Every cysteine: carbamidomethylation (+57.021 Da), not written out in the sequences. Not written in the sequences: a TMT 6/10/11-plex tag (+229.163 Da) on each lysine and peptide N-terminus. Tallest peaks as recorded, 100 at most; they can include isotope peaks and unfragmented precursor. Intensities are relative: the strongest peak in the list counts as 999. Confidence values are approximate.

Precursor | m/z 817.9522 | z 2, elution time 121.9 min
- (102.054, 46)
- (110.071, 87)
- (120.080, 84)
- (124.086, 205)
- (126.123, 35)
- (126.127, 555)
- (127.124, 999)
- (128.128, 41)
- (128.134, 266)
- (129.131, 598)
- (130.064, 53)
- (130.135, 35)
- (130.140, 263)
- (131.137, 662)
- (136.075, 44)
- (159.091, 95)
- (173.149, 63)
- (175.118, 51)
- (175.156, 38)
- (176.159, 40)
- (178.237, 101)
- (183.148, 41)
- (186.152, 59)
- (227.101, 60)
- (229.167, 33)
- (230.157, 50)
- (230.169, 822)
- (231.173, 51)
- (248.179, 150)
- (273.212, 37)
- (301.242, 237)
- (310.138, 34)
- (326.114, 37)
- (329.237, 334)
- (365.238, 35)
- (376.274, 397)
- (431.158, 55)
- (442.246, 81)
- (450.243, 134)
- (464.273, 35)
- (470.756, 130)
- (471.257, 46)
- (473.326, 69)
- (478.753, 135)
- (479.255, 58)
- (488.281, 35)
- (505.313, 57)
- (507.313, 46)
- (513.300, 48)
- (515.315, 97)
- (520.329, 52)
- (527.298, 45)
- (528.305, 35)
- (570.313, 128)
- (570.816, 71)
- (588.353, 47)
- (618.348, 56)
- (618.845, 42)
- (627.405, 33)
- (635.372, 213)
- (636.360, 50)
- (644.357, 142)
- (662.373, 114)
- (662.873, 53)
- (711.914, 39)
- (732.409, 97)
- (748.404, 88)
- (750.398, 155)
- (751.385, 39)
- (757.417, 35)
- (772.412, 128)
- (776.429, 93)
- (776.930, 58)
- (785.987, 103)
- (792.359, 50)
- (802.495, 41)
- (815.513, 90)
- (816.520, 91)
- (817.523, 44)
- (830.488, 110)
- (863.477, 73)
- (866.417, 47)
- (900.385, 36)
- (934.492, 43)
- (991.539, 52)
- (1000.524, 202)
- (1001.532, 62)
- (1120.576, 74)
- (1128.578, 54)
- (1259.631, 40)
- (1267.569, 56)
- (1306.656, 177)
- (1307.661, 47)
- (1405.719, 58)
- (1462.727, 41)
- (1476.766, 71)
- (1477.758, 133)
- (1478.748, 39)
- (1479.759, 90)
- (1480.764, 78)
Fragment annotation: y1 (376.274), y2 (507.313), y3 (635.372), y4 (750.398), y5 (863.477), y6 (991.539), y7 (1120.576), y8 (1306.656), b1 (329.237), b2 (515.315), b3 (644.357), b4 (772.412), b6 (1000.524), b7 (1128.578), b8 (1259.631), y3-NH3 (618.348), a1 (301.242), immonium E (102.054), immonium W (159.091), intact tag (230.169), reporter ion (126.123), reporter ion (126.127), reporter ion (127.124), reporter ion (128.128), reporter ion (128.134), reporter ion (129.131), reporter ion (130.135), reporter ion (130.140), reporter ion (131.137), intact tag isotope (231.173), b6 isotope (1001.532), y8 isotope (1307.661)
Candidates:
  VWEQIDQMK [secure, 99%]
Elemental formula: C68[13C]8H121N15[15N]2O20S
Theoretical neutral mass: 1633.8904 Da
Error: -0.3 ppm
Explained intensity: 61%
Bond coverage: 8 of 8
Protein match: AAA+ ATPase domain-containing protein (DYNC1H1, A0ABI7XU61)
Location: 1339-1347
Taxon: Felis catus
Observed mass: 1633.890 Da

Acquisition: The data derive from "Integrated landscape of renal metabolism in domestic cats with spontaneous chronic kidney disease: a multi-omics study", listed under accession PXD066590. Material from Felis catus was analysed. Sample conditions: material: kidney cortex. Proteins were proteolysed with trypsin. Recorded on Orbitrap Fusion Lumos.